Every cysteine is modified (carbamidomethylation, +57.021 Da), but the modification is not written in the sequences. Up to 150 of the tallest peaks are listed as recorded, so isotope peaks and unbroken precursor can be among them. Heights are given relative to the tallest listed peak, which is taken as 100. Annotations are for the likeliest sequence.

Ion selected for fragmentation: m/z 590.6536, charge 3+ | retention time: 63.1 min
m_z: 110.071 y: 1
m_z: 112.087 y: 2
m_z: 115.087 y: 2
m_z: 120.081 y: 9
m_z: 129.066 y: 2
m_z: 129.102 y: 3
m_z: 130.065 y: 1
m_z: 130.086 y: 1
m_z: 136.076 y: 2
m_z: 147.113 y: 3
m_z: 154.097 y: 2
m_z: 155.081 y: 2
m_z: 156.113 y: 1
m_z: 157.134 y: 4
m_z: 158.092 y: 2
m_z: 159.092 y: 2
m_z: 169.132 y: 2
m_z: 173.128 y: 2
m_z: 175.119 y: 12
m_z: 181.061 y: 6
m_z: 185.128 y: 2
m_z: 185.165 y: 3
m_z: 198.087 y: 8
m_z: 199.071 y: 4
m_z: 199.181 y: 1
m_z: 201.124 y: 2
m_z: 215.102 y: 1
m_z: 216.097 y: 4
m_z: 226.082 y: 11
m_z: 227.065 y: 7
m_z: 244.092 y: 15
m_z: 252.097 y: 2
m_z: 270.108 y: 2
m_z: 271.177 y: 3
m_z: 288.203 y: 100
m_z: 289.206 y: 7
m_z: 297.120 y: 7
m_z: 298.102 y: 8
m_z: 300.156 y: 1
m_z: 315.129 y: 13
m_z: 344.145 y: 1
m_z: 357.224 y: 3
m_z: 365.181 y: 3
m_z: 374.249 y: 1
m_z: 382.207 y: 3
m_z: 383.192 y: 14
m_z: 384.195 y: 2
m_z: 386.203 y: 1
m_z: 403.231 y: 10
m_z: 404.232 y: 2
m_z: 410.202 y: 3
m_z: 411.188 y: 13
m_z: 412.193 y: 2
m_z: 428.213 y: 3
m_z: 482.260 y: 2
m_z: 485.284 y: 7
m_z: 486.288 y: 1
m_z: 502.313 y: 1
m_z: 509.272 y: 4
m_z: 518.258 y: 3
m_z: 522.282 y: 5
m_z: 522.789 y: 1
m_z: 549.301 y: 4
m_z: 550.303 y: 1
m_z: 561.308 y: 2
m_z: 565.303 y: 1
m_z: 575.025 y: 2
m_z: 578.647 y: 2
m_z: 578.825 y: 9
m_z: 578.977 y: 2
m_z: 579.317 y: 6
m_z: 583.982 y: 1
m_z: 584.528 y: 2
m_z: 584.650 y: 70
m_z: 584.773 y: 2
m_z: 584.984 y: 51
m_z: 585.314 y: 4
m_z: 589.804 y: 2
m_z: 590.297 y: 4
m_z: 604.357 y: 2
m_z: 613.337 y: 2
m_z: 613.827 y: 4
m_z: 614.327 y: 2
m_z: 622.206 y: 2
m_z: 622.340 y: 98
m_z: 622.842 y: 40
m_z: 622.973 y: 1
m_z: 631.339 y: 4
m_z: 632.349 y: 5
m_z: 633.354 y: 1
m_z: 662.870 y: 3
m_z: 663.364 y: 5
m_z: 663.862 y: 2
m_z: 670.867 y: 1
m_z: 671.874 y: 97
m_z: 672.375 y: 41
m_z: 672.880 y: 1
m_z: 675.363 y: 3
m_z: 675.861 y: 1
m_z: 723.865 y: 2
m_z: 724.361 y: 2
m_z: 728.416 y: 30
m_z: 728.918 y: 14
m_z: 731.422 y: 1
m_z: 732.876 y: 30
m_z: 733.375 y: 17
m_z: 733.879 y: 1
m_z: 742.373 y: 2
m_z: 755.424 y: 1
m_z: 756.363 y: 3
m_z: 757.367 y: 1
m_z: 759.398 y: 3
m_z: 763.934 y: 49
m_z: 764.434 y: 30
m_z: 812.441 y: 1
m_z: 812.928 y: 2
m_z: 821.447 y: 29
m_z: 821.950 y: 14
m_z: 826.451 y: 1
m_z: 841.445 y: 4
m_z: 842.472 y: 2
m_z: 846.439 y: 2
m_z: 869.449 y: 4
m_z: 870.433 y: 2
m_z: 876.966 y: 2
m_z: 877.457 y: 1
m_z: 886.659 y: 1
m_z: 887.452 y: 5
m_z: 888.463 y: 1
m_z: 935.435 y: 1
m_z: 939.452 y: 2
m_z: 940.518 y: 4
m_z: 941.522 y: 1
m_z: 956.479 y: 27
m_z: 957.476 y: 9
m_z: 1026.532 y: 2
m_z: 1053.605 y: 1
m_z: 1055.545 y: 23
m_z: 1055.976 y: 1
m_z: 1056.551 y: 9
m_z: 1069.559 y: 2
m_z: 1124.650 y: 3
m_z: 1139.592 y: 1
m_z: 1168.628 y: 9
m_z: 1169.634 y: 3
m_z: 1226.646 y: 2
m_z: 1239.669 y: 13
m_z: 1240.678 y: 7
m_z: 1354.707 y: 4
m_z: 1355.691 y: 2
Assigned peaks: {"288.20": "y2", "622.34": "y10^2", "671.87": "y11^2", "584.65": "prec-H2O^3", "584.98": "prec-H2O^3 M+1", "763.93": "y13^2", "672.38": "y11^2 M+1", "622.84": "y10^2 M+1", "732.88": "b13-H2O^2", "728.42": "y12^2", "764.43": "y13^2 M+1", "821.45": "y14^2", "733.38": "b13-H2O^2 M+1", "244.09": "b2", "821.95": "y14^2 M+1", "728.92": "y12^2 M+1", "315.13": "b3", "411.19": "b4-NH3", "175.12": "y1", "226.08": "b2-H2O", "403.23": "y3", "578.83": "y9^2", "298.10": "b3-NH3", "289.21": "y2 M+1", "227.07": "b2-NH3", "485.28": "internal-SLRQ", "297.12": "b3-H2O", "663.36": "y11-NH3^2", "522.28": "y8^2", "887.45": "y7", "216.10": "a2", "631.34": "y5", "869.45": "y7-H2O", "613.83": "y10-NH3^2", "585.31": "prec-H2O^3 M+2", "157.13": "internal-AL-CO", "509.27": "b5-H2O", "357.22": "internal-SLR", "518.26": "y4", "759.40": "y6", "410.20": "b4-H2O", "271.18": "y2-NH3", "428.21": "b4", "675.36": "b12-H2O^2", "662.87": "y11-H2O^2", "173.13": "internal-SL-CO", "185.13": "internal-AL", "614.33": "y10-NH3^2 M+1", "812.93": "y14-NH3^2", "201.12": "internal-SL", "1026.53": "y8-NH3", "404.23": "y3 M+1", "663.86": "y11-NH3^2 M+1", "561.31": "b10-H2O^2", "1226.65": "y10-NH3", "158.09": "y1-NH3", "112.09": "imm. R-NH3", "742.37": "y6-NH3", "412.19": "b4-NH3 M+1", "870.43": "y7-NH3", "755.42": "y13-NH3^2", "812.44": "y14-H2O^2", "300.16": "internal-DAL", "672.88": "y11^2 M+2", "344.15": "internal-LDD", "675.86": "b12-H2O^2 M+1", "522.79": "y8^2 M+1", "733.88": "b13-H2O^2 M+2", "486.29": "internal-SLRQ M+1", "888.46": "y7 M+1", "386.20": "y3-NH3"}
Proposed sequence: QDALVSLRQQLDDLR
Confidence: confident
PTMs: none; Calculated mass: 1768.9432 Da; Bond coverage: 14 of 14; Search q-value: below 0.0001; Precursor neutral mass: 1768.939 Da; Stretches of unproven order: none

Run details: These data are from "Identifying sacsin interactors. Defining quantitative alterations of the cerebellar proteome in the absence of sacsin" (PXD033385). Organisms in this study: Homo sapiens and Mus musculus. The sample: strain: C57BL/6; material: cerebellum; genotype: wild type; extract: whole tissue lysate (8 M urea); method: Orbitrap Exploris 480. enzyme=trypsin. Fragmentation type: HCD.